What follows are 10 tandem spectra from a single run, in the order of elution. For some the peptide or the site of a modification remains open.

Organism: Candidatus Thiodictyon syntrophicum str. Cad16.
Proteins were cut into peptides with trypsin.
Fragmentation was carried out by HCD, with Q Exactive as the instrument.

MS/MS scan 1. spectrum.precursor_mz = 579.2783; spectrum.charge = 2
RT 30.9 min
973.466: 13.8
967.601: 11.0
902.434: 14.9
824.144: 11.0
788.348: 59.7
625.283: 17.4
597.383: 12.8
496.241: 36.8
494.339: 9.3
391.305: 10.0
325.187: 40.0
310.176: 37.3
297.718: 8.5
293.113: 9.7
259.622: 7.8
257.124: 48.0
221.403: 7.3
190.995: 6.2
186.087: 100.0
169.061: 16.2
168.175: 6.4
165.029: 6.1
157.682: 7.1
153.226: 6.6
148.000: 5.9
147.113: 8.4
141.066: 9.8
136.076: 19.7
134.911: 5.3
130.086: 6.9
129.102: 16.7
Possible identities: {"ANALYEGEYK": "very high"}
Mods: none | Molecular formula: C52H76N12O18 | Theoretical neutral mass: 1156.5401 Da | Cleavages seen: 7 of 9 | Taxon: Candidatus Thiodictyon
Assignments:
973.466: 13.8 = n/a
967.601: 11.0 = n/a
902.434: 14.9 = n/a
824.144: 11.0 = n/a
788.348: 59.7 = y6
625.283: 17.4 = y5
597.383: 12.8 = n/a
496.241: 36.8 = y4
494.339: 9.3 = n/a
391.305: 10.0 = n/a
325.187: 40.0 = n/a
310.176: 37.3 = y2
297.718: 8.5 = n/a
293.113: 9.7 = internal YE
259.622: 7.8 = n/a
257.124: 48.0 = b3
221.403: 7.3 = n/a
190.995: 6.2 = n/a
186.087: 100.0 = b2
169.061: 16.2 = b2-NH3
168.175: 6.4 = n/a
165.029: 6.1 = n/a
157.682: 7.1 = n/a
153.226: 6.6 = n/a
148.000: 5.9 = n/a
147.113: 8.4 = y1
141.066: 9.8 = n/a
136.076: 19.7 = imm Y
134.911: 5.3 = n/a
130.086: 6.9 = y1-NH3
129.102: 16.7 = y1-H2O

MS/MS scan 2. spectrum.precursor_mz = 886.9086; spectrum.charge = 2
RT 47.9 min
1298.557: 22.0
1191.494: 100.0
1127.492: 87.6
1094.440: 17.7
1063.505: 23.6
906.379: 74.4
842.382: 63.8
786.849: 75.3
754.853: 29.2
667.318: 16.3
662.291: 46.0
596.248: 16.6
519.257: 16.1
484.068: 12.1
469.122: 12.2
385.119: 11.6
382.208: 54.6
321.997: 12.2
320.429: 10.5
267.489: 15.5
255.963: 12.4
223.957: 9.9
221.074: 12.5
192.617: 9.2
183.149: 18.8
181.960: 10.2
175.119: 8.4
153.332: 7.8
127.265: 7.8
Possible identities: {"VTPLGNPGMPM(+15.99)PGGM(+15.99)ER": "high"}
Mods: oxidation on M11 and oxidation on M15 | Molecular formula: C73H121N21O24S3 | Theoretical neutral mass: 1771.8055 Da | Cleavages seen: 6 of 16 | Taxon: Candidatus Thiodictyon
Assignments:
1298.557: 22.0 = y13-CH4SO
1191.494: 100.0 = y11
1127.492: 87.6 = y11-CH4SO
1094.440: 17.7 = y10
1063.505: 23.6 = n/a
906.379: 74.4 = y8
842.382: 63.8 = y8-CH4SO
786.849: 75.3 = y15 2+
754.853: 29.2 = y15-CH4SO 2+
667.318: 16.3 = n/a
662.291: 46.0 = y6
596.248: 16.6 = y11 2+
519.257: 16.1 = n/a
484.068: 12.1 = n/a
469.122: 12.2 = n/a
385.119: 11.6 = n/a
382.208: 54.6 = internal PLGN
321.997: 12.2 = n/a
320.429: 10.5 = n/a
267.489: 15.5 = n/a
255.963: 12.4 = n/a
223.957: 9.9 = n/a
221.074: 12.5 = n/a
192.617: 9.2 = n/a
183.149: 18.8 = n/a
181.960: 10.2 = n/a
175.119: 8.4 = y1
153.332: 7.8 = n/a
127.265: 7.8 = n/a

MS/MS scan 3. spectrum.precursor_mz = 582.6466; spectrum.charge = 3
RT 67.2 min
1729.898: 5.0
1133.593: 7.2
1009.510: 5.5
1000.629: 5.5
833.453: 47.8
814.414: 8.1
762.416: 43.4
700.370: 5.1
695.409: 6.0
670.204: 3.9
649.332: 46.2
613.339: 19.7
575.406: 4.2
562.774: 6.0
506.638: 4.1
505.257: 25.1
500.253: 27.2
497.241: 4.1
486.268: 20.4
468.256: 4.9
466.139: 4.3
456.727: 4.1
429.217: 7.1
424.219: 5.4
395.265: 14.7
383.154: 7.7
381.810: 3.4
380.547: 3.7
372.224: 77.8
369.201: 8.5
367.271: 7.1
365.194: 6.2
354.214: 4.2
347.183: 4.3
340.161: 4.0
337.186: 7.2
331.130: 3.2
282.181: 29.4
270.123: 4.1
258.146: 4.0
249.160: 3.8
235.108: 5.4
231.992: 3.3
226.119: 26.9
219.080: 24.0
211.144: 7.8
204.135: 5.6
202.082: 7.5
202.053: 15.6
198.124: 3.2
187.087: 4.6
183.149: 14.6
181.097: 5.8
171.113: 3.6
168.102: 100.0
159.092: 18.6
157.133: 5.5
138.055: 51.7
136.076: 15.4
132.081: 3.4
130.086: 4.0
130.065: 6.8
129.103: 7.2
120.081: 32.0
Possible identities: {"AM(+15.99)PLAISNVALYNPQK": "very high"}
Mods: oxidation on M2 | Molecular formula: C78H128N20O23S | Theoretical neutral mass: 1744.9182 Da | Cleavages seen: 11 of 15 | Taxon: Candidatus Thiodictyon
Assignments:
1729.898: 5.0 = n/a
1133.593: 7.2 = y10
1009.510: 5.5 = n/a
1000.629: 5.5 = n/a
833.453: 47.8 = y7
814.414: 8.1 = b8
762.416: 43.4 = y6
700.370: 5.1 = b7
695.409: 6.0 = n/a
670.204: 3.9 = n/a
649.332: 46.2 = y5
613.339: 19.7 = b6
575.406: 4.2 = n/a
562.774: 6.0 = n/a
506.638: 4.1 = n/a
505.257: 25.1 = n/a
500.253: 27.2 = b5
497.241: 4.1 = n/a
486.268: 20.4 = y4
468.256: 4.9 = y4-H2O
466.139: 4.3 = n/a
456.727: 4.1 = n/a
429.217: 7.1 = b4
424.219: 5.4 = n/a
395.265: 14.7 = internal PLAI
383.154: 7.7 = n/a
381.810: 3.4 = n/a
380.547: 3.7 = n/a
372.224: 77.8 = y3
369.201: 8.5 = n/a
367.271: 7.1 = n/a
365.194: 6.2 = n/a
354.214: 4.2 = y3-H2O
347.183: 4.3 = n/a
340.161: 4.0 = internal NPQ
337.186: 7.2 = n/a
331.130: 3.2 = n/a
282.181: 29.4 = internal PLA
270.123: 4.1 = n/a
258.146: 4.0 = y2-NH3
249.160: 3.8 = n/a
235.108: 5.4 = n/a
231.992: 3.3 = n/a
226.119: 26.9 = internal PQ
219.080: 24.0 = b2
211.144: 7.8 = internal PL
204.135: 5.6 = n/a
202.082: 7.5 = internal SN
202.053: 15.6 = n/a
198.124: 3.2 = internal PQ-CO
187.087: 4.6 = n/a
183.149: 14.6 = internal PL-CO
181.097: 5.8 = n/a
171.113: 3.6 = internal VA
168.102: 100.0 = n/a
159.092: 18.6 = n/a
157.133: 5.5 = n/a
138.055: 51.7 = n/a
136.076: 15.4 = imm Y
132.081: 3.4 = n/a
130.086: 4.0 = y1-NH3
130.065: 6.8 = n/a
129.103: 7.2 = y1-H2O
120.081: 32.0 = n/a

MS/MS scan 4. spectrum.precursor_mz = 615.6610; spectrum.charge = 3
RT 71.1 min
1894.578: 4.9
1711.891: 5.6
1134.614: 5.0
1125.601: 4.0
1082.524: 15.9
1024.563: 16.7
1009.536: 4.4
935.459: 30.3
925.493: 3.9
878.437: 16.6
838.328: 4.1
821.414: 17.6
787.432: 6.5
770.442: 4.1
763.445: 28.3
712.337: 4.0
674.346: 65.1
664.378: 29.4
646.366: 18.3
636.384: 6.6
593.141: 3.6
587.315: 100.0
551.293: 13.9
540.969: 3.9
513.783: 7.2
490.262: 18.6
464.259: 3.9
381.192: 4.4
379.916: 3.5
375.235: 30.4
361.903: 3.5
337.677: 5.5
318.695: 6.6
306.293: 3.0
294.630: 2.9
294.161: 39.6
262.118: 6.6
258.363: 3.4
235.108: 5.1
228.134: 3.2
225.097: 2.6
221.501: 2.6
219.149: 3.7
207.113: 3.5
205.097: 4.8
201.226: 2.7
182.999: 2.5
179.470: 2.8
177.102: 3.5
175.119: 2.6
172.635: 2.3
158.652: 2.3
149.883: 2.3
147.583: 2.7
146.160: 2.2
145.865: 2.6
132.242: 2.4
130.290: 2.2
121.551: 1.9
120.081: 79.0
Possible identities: {"VGAVHSIVFGGFSPDSLR": "very high"}
Mods: none | Molecular formula: C84H129N23O24 | Theoretical neutral mass: 1843.9581 Da | Cleavages seen: 13 of 17 | Taxon: Candidatus Thiodictyon
Assignments:
1894.578: 4.9 = n/a
1711.891: 5.6 = n/a
1134.614: 5.0 = n/a
1125.601: 4.0 = n/a
1082.524: 15.9 = y10
1024.563: 16.7 = b11
1009.536: 4.4 = n/a
935.459: 30.3 = y9
925.493: 3.9 = n/a
878.437: 16.6 = y8
838.328: 4.1 = n/a
821.414: 17.6 = y7
787.432: 6.5 = n/a
770.442: 4.1 = n/a
763.445: 28.3 = b8
712.337: 4.0 = n/a
674.346: 65.1 = y6
664.378: 29.4 = b7
646.366: 18.3 = b7-H2O
636.384: 6.6 = a7
593.141: 3.6 = n/a
587.315: 100.0 = y5
551.293: 13.9 = b6
540.969: 3.9 = n/a
513.783: 7.2 = n/a
490.262: 18.6 = y4
464.259: 3.9 = b5
381.192: 4.4 = n/a
379.916: 3.5 = n/a
375.235: 30.4 = y3
361.903: 3.5 = n/a
337.677: 5.5 = y6 2+
318.695: 6.6 = n/a
306.293: 3.0 = n/a
294.630: 2.9 = n/a
294.161: 39.6 = y5 2+
262.118: 6.6 = internal FGG
258.363: 3.4 = n/a
235.108: 5.1 = internal FS
228.134: 3.2 = b3
225.097: 2.6 = internal HS
221.501: 2.6 = n/a
219.149: 3.7 = n/a
207.113: 3.5 = internal FS-CO
205.097: 4.8 = internal FG
201.226: 2.7 = n/a
182.999: 2.5 = n/a
179.470: 2.8 = n/a
177.102: 3.5 = internal FG-CO
175.119: 2.6 = y1
172.635: 2.3 = n/a
158.652: 2.3 = n/a
149.883: 2.3 = n/a
147.583: 2.7 = n/a
146.160: 2.2 = n/a
145.865: 2.6 = n/a
132.242: 2.4 = n/a
130.290: 2.2 = n/a
121.551: 1.9 = n/a
120.081: 79.0 = imm F

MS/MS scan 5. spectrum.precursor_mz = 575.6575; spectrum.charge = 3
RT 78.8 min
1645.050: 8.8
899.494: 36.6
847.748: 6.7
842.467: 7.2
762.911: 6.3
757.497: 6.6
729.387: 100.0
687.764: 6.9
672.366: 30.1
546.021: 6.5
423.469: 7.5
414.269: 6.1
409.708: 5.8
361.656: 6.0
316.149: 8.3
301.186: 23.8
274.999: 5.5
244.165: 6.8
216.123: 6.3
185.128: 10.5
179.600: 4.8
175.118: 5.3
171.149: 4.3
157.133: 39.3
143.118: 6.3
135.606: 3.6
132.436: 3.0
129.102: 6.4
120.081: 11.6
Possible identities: {"AITDVVNIGIGGSNLGPK": "high"}
Mods: none | Molecular formula: C75H129N21O25 | Theoretical neutral mass: 1723.9468 Da | Cleavages seen: 8 of 17 | Taxon: Candidatus Thiodictyon
Assignments:
1645.050: 8.8 = n/a
899.494: 36.6 = y10
847.748: 6.7 = n/a
842.467: 7.2 = y9
762.911: 6.3 = n/a
757.497: 6.6 = n/a
729.387: 100.0 = y8
687.764: 6.9 = n/a
672.366: 30.1 = y7
546.021: 6.5 = n/a
423.469: 7.5 = n/a
414.269: 6.1 = y4
409.708: 5.8 = n/a
361.656: 6.0 = n/a
316.149: 8.3 = internal TDV
301.186: 23.8 = y3
274.999: 5.5 = n/a
244.165: 6.8 = y2
216.123: 6.3 = n/a
185.128: 10.5 = b2
179.600: 4.8 = n/a
175.118: 5.3 = n/a
171.149: 4.3 = n/a
157.133: 39.3 = a2
143.118: 6.3 = n/a
135.606: 3.6 = n/a
132.436: 3.0 = n/a
129.102: 6.4 = y1-H2O
120.081: 11.6 = n/a

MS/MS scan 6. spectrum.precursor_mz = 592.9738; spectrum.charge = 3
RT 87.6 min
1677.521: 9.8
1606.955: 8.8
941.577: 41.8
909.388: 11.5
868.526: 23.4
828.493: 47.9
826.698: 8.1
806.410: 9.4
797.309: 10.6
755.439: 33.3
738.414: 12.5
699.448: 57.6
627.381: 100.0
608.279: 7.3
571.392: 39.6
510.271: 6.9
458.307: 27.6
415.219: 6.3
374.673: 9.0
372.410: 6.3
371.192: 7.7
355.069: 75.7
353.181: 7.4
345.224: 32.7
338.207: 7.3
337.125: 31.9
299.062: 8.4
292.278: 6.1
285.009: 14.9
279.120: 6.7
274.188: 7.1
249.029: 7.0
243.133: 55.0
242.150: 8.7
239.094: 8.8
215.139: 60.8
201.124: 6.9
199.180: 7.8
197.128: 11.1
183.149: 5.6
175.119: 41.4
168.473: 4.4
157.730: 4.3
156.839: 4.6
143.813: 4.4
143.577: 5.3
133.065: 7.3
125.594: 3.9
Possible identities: {"MGM(+15.99)AM(+15.99)EIILQPIIER": "low", "M(+15.99)GMAM(+15.99)EIILQPIIER": "very low", "M(+15.99)GM(+15.99)AMEIILQPIIER": "very low"}
Same sequence; the site is what is uncertain.
Taxon: Candidatus Thiodictyon
Assignments for the leading candidate:
1677.521: 9.8 = n/a
1606.955: 8.8 = n/a
941.577: 41.8 = n/a
909.388: 11.5 = b8
868.526: 23.4 = y7
828.493: 47.9 = n/a
826.698: 8.1 = n/a
806.410: 9.4 = n/a
797.309: 10.6 = n/a
755.439: 33.3 = y6
738.414: 12.5 = y6-NH3
699.448: 57.6 = n/a
627.381: 100.0 = y5
608.279: 7.3 = n/a
571.392: 39.6 = n/a
510.271: 6.9 = n/a
458.307: 27.6 = n/a
415.219: 6.3 = n/a
374.673: 9.0 = n/a
372.410: 6.3 = n/a
371.192: 7.7 = n/a
355.069: 75.7 = n/a
353.181: 7.4 = n/a
345.224: 32.7 = n/a
338.207: 7.3 = n/a
337.125: 31.9 = n/a
299.062: 8.4 = n/a
292.278: 6.1 = n/a
285.009: 14.9 = n/a
279.120: 6.7 = n/a
274.188: 7.1 = n/a
249.029: 7.0 = n/a
243.133: 55.0 = n/a
242.150: 8.7 = n/a
239.094: 8.8 = n/a
215.139: 60.8 = n/a
201.124: 6.9 = n/a
199.180: 7.8 = n/a
197.128: 11.1 = n/a
183.149: 5.6 = n/a
175.119: 41.4 = y1
168.473: 4.4 = n/a
157.730: 4.3 = n/a
156.839: 4.6 = n/a
143.813: 4.4 = n/a
143.577: 5.3 = y2-H2O 2+
133.065: 7.3 = n/a
125.594: 3.9 = n/a

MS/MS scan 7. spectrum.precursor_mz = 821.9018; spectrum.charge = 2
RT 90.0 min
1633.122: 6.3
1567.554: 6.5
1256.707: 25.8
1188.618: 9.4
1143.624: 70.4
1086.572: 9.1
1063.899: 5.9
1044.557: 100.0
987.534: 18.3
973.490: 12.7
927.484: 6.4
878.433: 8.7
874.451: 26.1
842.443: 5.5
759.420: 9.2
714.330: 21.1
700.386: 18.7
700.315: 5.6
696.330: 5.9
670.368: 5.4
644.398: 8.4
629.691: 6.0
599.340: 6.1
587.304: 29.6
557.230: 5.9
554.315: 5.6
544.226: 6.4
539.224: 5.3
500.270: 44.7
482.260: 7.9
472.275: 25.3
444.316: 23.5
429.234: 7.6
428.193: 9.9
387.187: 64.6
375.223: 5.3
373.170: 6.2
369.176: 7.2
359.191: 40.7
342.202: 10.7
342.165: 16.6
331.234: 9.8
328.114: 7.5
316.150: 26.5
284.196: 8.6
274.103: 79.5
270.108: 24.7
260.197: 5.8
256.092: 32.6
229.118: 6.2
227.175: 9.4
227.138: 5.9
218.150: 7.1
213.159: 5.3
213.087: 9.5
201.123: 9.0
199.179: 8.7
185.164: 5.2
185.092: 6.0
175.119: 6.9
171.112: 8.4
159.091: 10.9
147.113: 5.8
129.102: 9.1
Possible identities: {"DPGWTLSADIPDDLK": "high"}
Mods: none | Molecular formula: C73H111N17O26 | Theoretical neutral mass: 1641.7886 Da | Cleavages seen: 9 of 14 | Taxon: Candidatus Thiodictyon
Assignments:
1633.122: 6.3 = n/a
1567.554: 6.5 = n/a
1256.707: 25.8 = n/a
1188.618: 9.4 = n/a
1143.624: 70.4 = n/a
1086.572: 9.1 = y10
1063.899: 5.9 = n/a
1044.557: 100.0 = n/a
987.534: 18.3 = n/a
973.490: 12.7 = y9
927.484: 6.4 = n/a
878.433: 8.7 = n/a
874.451: 26.1 = n/a
842.443: 5.5 = n/a
759.420: 9.2 = n/a
714.330: 21.1 = n/a
700.386: 18.7 = y6
700.315: 5.6 = n/a
696.330: 5.9 = n/a
670.368: 5.4 = n/a
644.398: 8.4 = n/a
629.691: 6.0 = n/a
599.340: 6.1 = n/a
587.304: 29.6 = y5
557.230: 5.9 = b5
554.315: 5.6 = n/a
544.226: 6.4 = n/a
539.224: 5.3 = b5-H2O
500.270: 44.7 = n/a
482.260: 7.9 = n/a
472.275: 25.3 = n/a
444.316: 23.5 = n/a
429.234: 7.6 = n/a
428.193: 9.9 = n/a
387.187: 64.6 = n/a
375.223: 5.3 = y3
373.170: 6.2 = n/a
369.176: 7.2 = n/a
359.191: 40.7 = n/a
342.202: 10.7 = n/a
342.165: 16.6 = n/a
331.234: 9.8 = n/a
328.114: 7.5 = n/a
316.150: 26.5 = n/a
284.196: 8.6 = n/a
274.103: 79.5 = n/a
270.108: 24.7 = b3
260.197: 5.8 = y2
256.092: 32.6 = n/a
229.118: 6.2 = n/a
227.175: 9.4 = n/a
227.138: 5.9 = n/a
218.150: 7.1 = n/a
213.159: 5.3 = n/a
213.087: 9.5 = b2
201.123: 9.0 = n/a
199.179: 8.7 = n/a
185.164: 5.2 = n/a
185.092: 6.0 = a2
175.119: 6.9 = n/a
171.112: 8.4 = n/a
159.091: 10.9 = imm W
147.113: 5.8 = y1
129.102: 9.1 = y1-H2O
Probably mixed in: ASDLLVGIDDAELLAK (2+, m/z 821.95): 218.150 y2 | 274.103 b3 | 331.234 y3 | 387.187 b4 | 444.316 y4 | 500.270 b5 | 599.340 b6 | 644.398 y6 | 759.420 y7 | 874.451 y8 | 987.534 y9 | 1044.557 y10 | 1143.624 y11 | 1256.707 y12

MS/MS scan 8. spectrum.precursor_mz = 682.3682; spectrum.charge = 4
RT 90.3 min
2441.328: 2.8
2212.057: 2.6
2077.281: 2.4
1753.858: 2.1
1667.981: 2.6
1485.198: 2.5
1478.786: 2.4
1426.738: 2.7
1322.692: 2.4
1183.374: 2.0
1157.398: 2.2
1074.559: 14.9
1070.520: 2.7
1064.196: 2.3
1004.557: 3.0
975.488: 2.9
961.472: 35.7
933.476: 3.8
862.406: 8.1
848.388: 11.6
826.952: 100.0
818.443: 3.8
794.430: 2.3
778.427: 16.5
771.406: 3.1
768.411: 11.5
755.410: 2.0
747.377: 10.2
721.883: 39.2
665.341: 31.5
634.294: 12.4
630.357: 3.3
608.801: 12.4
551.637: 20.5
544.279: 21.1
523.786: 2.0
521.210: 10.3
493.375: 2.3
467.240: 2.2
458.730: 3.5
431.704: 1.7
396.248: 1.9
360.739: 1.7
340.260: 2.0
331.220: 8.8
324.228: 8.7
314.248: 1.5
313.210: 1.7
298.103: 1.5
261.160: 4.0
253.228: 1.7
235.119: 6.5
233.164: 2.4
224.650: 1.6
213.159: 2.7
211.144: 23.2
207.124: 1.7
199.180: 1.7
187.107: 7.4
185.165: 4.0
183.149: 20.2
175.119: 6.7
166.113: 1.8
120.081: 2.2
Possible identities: {"LVDPHGGGDLLPLLLEGEELAQERR": "high"}
Mods: none | Molecular formula: C119H196N34O39 | Theoretical neutral mass: 2725.4399 Da | Cleavages seen: 11 of 24 | Taxon: Candidatus Thiodictyon
Assignments:
2441.328: 2.8 = n/a
2212.057: 2.6 = n/a
2077.281: 2.4 = n/a
1753.858: 2.1 = n/a
1667.981: 2.6 = n/a
1485.198: 2.5 = n/a
1478.786: 2.4 = n/a
1426.738: 2.7 = n/a
1322.692: 2.4 = n/a
1183.374: 2.0 = n/a
1157.398: 2.2 = n/a
1074.559: 14.9 = b11
1070.520: 2.7 = y9-NH3
1064.196: 2.3 = n/a
1004.557: 3.0 = n/a
975.488: 2.9 = n/a
961.472: 35.7 = b10
933.476: 3.8 = a10
862.406: 8.1 = n/a
848.388: 11.6 = b9
826.952: 100.0 = y14 2+
818.443: 3.8 = y14-NH3 2+
794.430: 2.3 = n/a
778.427: 16.5 = y13 2+
771.406: 3.1 = n/a
768.411: 11.5 = n/a
755.410: 2.0 = y6-NH3
747.377: 10.2 = n/a
721.883: 39.2 = y12 2+
665.341: 31.5 = y11 2+
634.294: 12.4 = n/a
630.357: 3.3 = n/a
608.801: 12.4 = y10 2+
551.637: 20.5 = y14 3+
544.279: 21.1 = y9 2+
523.786: 2.0 = n/a
521.210: 10.3 = internal PHGGGD
493.375: 2.3 = n/a
467.240: 2.2 = n/a
458.730: 3.5 = n/a
431.704: 1.7 = n/a
396.248: 1.9 = n/a
360.739: 1.7 = n/a
340.260: 2.0 = internal LLL
331.220: 8.8 = y2
324.228: 8.7 = internal LLP
314.248: 1.5 = n/a
313.210: 1.7 = y2-H2O
298.103: 1.5 = n/a
261.160: 4.0 = n/a
253.228: 1.7 = n/a
235.119: 6.5 = internal PH
233.164: 2.4 = n/a
224.650: 1.6 = n/a
213.159: 2.7 = b2
211.144: 23.2 = internal LP
207.124: 1.7 = internal PH-CO
199.180: 1.7 = n/a
187.107: 7.4 = n/a
185.165: 4.0 = a2
183.149: 20.2 = internal LP-CO
175.119: 6.7 = y1
166.113: 1.8 = y2 2+
120.081: 2.2 = n/a

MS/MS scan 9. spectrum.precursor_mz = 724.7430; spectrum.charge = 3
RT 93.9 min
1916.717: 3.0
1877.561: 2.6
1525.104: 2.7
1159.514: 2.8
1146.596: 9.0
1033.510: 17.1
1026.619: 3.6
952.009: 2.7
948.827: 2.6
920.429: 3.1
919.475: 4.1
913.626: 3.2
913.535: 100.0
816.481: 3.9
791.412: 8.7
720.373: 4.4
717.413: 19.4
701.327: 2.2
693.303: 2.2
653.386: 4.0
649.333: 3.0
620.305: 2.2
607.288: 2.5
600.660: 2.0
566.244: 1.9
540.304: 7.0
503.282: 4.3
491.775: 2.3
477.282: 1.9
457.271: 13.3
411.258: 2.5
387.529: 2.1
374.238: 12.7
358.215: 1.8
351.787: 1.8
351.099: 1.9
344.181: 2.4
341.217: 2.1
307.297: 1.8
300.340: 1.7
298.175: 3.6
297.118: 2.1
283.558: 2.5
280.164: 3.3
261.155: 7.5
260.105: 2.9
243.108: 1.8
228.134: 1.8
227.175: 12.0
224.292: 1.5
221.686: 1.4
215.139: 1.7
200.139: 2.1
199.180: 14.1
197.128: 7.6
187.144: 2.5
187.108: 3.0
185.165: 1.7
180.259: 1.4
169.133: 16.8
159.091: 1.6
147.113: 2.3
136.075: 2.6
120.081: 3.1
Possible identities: {"LIMQYAAQNLIPVTLELGGK": "very high"}
Mods: none | Molecular formula: C99H166N24O28S | Theoretical neutral mass: 2171.2024 Da | Cleavages seen: 15 of 19 | Taxon: Candidatus Thiodictyon
Assignments:
1916.717: 3.0 = n/a
1877.561: 2.6 = n/a
1525.104: 2.7 = n/a
1159.514: 2.8 = n/a
1146.596: 9.0 = b10
1033.510: 17.1 = b9
1026.619: 3.6 = y10
952.009: 2.7 = n/a
948.827: 2.6 = n/a
920.429: 3.1 = n/a
919.475: 4.1 = b8
913.626: 3.2 = n/a
913.535: 100.0 = y9
816.481: 3.9 = y8
791.412: 8.7 = b7
720.373: 4.4 = b6
717.413: 19.4 = y7
701.327: 2.2 = n/a
693.303: 2.2 = n/a
653.386: 4.0 = internal PVTLEL
649.333: 3.0 = b5
620.305: 2.2 = n/a
607.288: 2.5 = n/a
600.660: 2.0 = n/a
566.244: 1.9 = n/a
540.304: 7.0 = internal PVTLE
503.282: 4.3 = y5
491.775: 2.3 = n/a
477.282: 1.9 = n/a
457.271: 13.3 = y9 2+
411.258: 2.5 = internal IPVT
387.529: 2.1 = n/a
374.238: 12.7 = y4
358.215: 1.8 = b3
351.787: 1.8 = n/a
351.099: 1.9 = n/a
344.181: 2.4 = internal TLE
341.217: 2.1 = internal NLI
307.297: 1.8 = n/a
300.340: 1.7 = n/a
298.175: 3.6 = internal PVT
297.118: 2.1 = n/a
283.558: 2.5 = n/a
280.164: 3.3 = internal PVT-H2O
261.155: 7.5 = y3
260.105: 2.9 = internal MQ
243.108: 1.8 = internal QN
228.134: 1.8 = internal NL
227.175: 12.0 = b2
224.292: 1.5 = n/a
221.686: 1.4 = n/a
215.139: 1.7 = internal TL
200.139: 2.1 = internal NL-CO
199.180: 14.1 = a2
197.128: 7.6 = internal PV
187.144: 2.5 = internal TL-CO
187.108: 3.0 = y2-NH3
185.165: 1.7 = n/a
180.259: 1.4 = n/a
169.133: 16.8 = internal PV-CO
159.091: 1.6 = n/a
147.113: 2.3 = y1
136.075: 2.6 = imm Y
120.081: 3.1 = n/a

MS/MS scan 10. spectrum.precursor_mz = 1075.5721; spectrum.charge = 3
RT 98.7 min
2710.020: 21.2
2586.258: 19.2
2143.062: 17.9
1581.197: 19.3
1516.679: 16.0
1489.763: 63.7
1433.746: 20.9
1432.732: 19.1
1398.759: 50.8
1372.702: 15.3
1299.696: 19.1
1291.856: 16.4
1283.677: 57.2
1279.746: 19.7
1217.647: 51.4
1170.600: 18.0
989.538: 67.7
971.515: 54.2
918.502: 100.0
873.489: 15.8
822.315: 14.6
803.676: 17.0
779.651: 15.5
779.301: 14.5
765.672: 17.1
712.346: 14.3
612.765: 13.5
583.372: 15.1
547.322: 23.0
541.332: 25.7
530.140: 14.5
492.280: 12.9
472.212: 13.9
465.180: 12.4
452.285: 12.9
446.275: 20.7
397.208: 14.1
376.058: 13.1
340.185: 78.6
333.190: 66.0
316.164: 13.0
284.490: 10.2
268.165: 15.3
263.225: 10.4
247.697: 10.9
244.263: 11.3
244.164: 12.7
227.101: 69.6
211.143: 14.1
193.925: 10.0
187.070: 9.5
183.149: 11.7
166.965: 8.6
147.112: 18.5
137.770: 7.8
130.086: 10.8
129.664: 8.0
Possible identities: {"ASQNALNGFGPLLPELLGGSADLAGSNLTLWK": "high"}
Mods: none | Molecular formula: C145H230N38O45 | Theoretical neutral mass: 3223.6877 Da | Cleavages seen: 11 of 31 | Taxon: Candidatus Thiodictyon
Assignments:
2710.020: 21.2 = n/a
2586.258: 19.2 = n/a
2143.062: 17.9 = n/a
1581.197: 19.3 = n/a
1516.679: 16.0 = n/a
1489.763: 63.7 = y15
1433.746: 20.9 = y14 isotope
1432.732: 19.1 = y14
1398.759: 50.8 = n/a
1372.702: 15.3 = n/a
1299.696: 19.1 = n/a
1291.856: 16.4 = n/a
1283.677: 57.2 = b13
1279.746: 19.7 = n/a
1217.647: 51.4 = y11
1170.600: 18.0 = n/a
989.538: 67.7 = y9
971.515: 54.2 = y19 2+
918.502: 100.0 = y8
873.489: 15.8 = n/a
822.315: 14.6 = n/a
803.676: 17.0 = n/a
779.651: 15.5 = n/a
779.301: 14.5 = n/a
765.672: 17.1 = n/a
712.346: 14.3 = n/a
612.765: 13.5 = n/a
583.372: 15.1 = n/a
547.322: 23.0 = y4
541.332: 25.7 = n/a
530.140: 14.5 = n/a
492.280: 12.9 = n/a
472.212: 13.9 = b5
465.180: 12.4 = n/a
452.285: 12.9 = n/a
446.275: 20.7 = y3
397.208: 14.1 = n/a
376.058: 13.1 = n/a
340.185: 78.6 = internal LPE
333.190: 66.0 = y2
316.164: 13.0 = y2-NH3
284.490: 10.2 = n/a
268.165: 15.3 = internal GPL
263.225: 10.4 = n/a
247.697: 10.9 = n/a
244.263: 11.3 = n/a
244.164: 12.7 = n/a
227.101: 69.6 = internal PE
211.143: 14.1 = internal PL
193.925: 10.0 = n/a
187.070: 9.5 = internal AD
183.149: 11.7 = internal PL-CO
166.965: 8.6 = n/a
147.112: 18.5 = y1
137.770: 7.8 = n/a
130.086: 10.8 = y1-NH3
129.664: 8.0 = n/a